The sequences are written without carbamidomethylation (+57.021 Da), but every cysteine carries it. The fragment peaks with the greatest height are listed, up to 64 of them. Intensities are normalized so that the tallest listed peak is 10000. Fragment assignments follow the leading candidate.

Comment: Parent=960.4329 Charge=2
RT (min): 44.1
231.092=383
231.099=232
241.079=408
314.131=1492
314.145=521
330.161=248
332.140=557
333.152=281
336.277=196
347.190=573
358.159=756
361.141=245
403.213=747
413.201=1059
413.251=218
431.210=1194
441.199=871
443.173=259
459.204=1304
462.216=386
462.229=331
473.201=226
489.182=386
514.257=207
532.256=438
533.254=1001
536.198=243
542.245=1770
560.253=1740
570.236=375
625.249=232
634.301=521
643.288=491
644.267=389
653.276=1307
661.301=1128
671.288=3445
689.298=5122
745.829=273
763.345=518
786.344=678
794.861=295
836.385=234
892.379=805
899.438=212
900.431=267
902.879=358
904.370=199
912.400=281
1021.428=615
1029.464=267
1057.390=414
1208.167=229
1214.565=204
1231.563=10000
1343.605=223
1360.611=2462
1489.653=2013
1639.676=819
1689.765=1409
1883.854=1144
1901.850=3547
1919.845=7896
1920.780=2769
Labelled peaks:
- b2, 231.099
- b3-H2O, 314.131
- y3-NH3, 330.161
- b3, 332.140
- y3, 347.190
- int. VEE, 358.159
- b4-H2O, 413.201
- b4, 431.210
- int. ETVE, 459.204
- y4, 462.216
- int. EEET, 489.182
- a5, 532.256
- y5, 533.254
- b5-H2O, 542.245
- b5, 560.253
- y6, 634.301
- a6, 661.301
- b6-H2O, 671.288
- b6, 689.298
- y7, 763.345
- b7, 786.344
- y14²⁺, 794.861
- y15-H2O²⁺, 836.385
- y8, 892.379
- b8, 899.438
- y9, 1021.428
- y11, 1231.563
- y12, 1360.611
- y13, 1489.653
- y15, 1689.765
- prec, 1919.845
Interpretation: TETVEEPIEEETADAEK (99%)
Modified residues: none | Chemical formula: C79H126N18O37 | Theoretical neutral mass: 1918.8531 Da | Cleavages seen: 13 of 16 | Precursor neutral mass: 1918.851 Da | Stretches of unproven order: T1-E2, A15-K17

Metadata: Enzyme used for proteolysis: trypsin. Note that the instrument was timsTOF Pro.